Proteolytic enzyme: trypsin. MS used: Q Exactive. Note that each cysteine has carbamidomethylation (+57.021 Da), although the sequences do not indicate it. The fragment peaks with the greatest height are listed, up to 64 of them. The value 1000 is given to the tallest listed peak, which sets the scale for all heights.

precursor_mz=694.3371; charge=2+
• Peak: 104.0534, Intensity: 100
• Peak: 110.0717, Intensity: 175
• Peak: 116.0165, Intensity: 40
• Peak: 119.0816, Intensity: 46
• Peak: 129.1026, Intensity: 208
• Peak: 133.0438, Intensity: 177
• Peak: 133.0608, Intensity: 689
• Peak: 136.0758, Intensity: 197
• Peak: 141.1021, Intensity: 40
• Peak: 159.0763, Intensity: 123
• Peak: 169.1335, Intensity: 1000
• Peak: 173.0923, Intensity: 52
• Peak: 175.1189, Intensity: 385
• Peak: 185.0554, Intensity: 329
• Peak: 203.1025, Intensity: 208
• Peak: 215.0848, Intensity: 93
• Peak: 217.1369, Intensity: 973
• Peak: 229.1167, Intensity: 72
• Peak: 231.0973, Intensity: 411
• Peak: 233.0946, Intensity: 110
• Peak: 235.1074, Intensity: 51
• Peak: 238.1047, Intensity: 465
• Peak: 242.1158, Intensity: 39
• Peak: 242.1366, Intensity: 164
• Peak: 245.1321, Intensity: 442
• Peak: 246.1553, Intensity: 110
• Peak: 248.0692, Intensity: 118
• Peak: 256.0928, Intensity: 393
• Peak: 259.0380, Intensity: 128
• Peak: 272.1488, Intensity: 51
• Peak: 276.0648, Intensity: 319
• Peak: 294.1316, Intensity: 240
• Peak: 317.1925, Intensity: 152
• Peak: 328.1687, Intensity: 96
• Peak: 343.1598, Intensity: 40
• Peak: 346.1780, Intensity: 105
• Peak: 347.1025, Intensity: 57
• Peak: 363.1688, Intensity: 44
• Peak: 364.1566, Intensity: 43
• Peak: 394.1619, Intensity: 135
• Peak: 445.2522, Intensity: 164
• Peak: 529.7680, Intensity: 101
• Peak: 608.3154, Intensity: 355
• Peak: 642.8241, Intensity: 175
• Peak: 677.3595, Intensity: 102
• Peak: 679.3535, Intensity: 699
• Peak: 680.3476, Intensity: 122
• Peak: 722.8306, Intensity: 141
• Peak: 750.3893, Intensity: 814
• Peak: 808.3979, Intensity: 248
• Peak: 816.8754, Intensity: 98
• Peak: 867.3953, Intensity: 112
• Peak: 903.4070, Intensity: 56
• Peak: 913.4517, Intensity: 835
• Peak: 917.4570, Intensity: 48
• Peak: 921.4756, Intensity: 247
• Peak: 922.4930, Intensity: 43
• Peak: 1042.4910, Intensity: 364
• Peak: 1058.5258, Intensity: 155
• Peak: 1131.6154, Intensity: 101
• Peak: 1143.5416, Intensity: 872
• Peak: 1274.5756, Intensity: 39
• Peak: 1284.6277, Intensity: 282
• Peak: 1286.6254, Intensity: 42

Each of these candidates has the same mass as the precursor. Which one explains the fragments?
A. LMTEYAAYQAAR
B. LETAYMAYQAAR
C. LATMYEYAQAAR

Answer: A
Matched ions (b and y): 13 for A, 7 for B and 7 for C.

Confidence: confident
Fragment annotation: 217.14 -> a2, 1143.54 -> y10, 913.45 -> y8, 750.39 -> y7, 679.35 -> y6, 245.13 -> b2, 231.10 -> internal TE, 175.12 -> y1, 1042.49 -> y9, 608.32 -> y5, 203.10 -> internal TE-CO, 136.08 -> Y immonium, 445.25 -> y4, 317.19 -> y3, 394.16 -> internal TEY, 233.09 -> internal MT, 246.16 -> y2, 346.18 -> b3, 104.05 -> M immonium, 328.17 -> b3-H2O, 215.08 -> internal MT-H2O, 235.11 -> internal YA, 363.17 -> internal AYQ, 1274.58 -> y11
Probable second peptide in the scan: DCATSTCPEHLESQFAAR (3+), giving 276.06 -> b2, 347.10 -> b3, 808.40 -> y7, 921.48 -> y8, 1284.63 -> y11